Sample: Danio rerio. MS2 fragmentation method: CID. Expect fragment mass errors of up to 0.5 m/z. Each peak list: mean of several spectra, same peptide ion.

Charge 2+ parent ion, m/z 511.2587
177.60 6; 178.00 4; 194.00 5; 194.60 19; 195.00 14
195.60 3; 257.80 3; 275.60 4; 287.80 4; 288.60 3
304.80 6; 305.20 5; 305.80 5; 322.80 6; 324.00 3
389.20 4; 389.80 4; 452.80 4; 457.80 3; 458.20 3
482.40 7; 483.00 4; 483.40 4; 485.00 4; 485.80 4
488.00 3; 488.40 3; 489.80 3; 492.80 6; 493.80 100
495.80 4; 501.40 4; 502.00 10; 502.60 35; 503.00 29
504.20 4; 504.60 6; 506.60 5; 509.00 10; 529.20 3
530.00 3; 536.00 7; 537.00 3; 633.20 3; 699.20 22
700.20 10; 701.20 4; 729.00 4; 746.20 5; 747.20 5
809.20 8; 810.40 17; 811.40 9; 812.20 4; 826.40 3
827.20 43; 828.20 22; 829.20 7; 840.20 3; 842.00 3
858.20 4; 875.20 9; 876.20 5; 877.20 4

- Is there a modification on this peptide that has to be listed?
  No.

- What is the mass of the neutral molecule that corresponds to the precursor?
  The expression (m/z − 1.00728) × 2 evaluates to 1020.503 Da.

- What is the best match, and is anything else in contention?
  GHQYFLEK
Certainty: very high

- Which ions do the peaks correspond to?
  194.60 b2 | 389.20 y3 | 502.00 p-H2O++ | 503.00 p-NH3++ | 633.20 b5 | 699.20 y5 | 700.20 y5 isotope | 746.20 b6 | 809.20 y6-H2O | 827.20 y6 | 828.20 y6 isotope | 858.20 b7-NH3 | 875.20 b7 | 876.20 b7 isotope